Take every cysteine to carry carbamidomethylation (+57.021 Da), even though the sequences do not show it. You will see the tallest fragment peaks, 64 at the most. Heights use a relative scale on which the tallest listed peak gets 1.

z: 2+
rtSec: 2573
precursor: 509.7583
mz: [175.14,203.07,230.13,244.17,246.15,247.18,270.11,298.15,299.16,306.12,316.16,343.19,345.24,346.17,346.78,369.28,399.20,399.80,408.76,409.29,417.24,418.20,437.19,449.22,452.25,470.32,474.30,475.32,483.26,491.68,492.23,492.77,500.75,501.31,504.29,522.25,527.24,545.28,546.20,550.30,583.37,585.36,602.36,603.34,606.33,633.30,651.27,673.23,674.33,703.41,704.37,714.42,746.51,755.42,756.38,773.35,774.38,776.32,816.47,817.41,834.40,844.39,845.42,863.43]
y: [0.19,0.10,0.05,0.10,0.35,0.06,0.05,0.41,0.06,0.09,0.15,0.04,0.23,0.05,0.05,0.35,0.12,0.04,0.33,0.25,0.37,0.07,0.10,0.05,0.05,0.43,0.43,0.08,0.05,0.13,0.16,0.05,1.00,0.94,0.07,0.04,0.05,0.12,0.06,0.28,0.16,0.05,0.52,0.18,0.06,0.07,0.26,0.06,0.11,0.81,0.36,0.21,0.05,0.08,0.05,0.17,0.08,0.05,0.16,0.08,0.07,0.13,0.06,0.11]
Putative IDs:
#1 DSLTQEVAR (firm, 99%)
Modifications: none
Precursor error: -6.9 ppm
Intensity explained: 60%
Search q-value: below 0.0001
Protein: Acyl-coenzyme A dehydrogenase (AB1Y20_016890, A0AB34I9C9)
Protein positions: 663-671
Species: Prymnesium parvum
Observed mass: 1017.502 Da
Fragment matches: y1 +R 175.14; y2 +A 246.15; y3 +V 345.24; y4 +E 474.30; y5 +Q 602.36; y6 +T 703.41; y7 +L 816.47; y7^2 408.76; y8^2 +S 452.25; b2 +DS 203.07; b3 +L 316.16; b4 +T 417.24; b5 +Q 545.28; b6 +E 674.33; b7 +V 773.35; b8 +A 844.39; y5-NH3 585.36; b3-H2O 298.15; b4-H2O 399.20; b5-H2O 527.24; b7-H2O 755.42; precursor-H2O^2 500.75; b4+i 418.20; y4+i 475.32; b5+i 546.20; y5+i 603.34; y6+i 704.37; b7+i 774.38; y7+i 817.41; b8+i 845.42

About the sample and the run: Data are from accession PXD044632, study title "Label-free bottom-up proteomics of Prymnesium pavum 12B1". The sample comes from Prymnesium parvum. Proteins were proteolysed with trypsin. Which instrument and fragmentation? Orbitrap Fusion and CID. Fragment tolerance: 0.5 m/z.